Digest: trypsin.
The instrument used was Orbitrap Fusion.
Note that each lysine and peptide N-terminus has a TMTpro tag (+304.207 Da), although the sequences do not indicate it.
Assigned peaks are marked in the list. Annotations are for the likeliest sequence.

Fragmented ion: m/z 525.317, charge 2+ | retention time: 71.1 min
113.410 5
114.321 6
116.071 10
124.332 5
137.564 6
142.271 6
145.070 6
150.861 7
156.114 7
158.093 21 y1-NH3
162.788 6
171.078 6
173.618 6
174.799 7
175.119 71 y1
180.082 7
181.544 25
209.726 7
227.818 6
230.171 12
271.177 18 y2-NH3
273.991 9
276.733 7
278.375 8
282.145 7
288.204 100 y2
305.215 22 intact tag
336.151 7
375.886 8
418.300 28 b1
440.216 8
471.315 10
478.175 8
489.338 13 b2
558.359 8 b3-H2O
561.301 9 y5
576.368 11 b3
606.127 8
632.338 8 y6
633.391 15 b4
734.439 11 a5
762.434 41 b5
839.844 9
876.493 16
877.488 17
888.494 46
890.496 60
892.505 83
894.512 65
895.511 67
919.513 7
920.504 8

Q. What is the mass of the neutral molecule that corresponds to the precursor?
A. 1048.619 Da = 2 × (m/z − 1.00728).

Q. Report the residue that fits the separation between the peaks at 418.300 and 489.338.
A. The peaks are 71.038 apart, matching alanine (A) with residue mass 71.037.

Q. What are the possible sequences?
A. LASGELR 0.98